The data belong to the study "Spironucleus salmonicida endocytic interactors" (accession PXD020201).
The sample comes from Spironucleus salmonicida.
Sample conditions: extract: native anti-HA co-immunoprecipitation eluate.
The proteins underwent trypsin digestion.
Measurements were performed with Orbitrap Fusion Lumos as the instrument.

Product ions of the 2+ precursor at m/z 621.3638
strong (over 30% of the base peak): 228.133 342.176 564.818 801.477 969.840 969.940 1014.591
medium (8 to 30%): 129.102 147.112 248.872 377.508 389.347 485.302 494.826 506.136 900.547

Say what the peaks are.
129.102 (y1-H2O), 147.112 (y1), 228.133 (b2), 342.176 (b3), 564.818 (y10++), 801.477 (y7), 900.547 (y8), 1014.591 (y9)

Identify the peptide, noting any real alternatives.
1. INNVDAQKVIK	near certain, 99%

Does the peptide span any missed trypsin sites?
1 missed, following K8.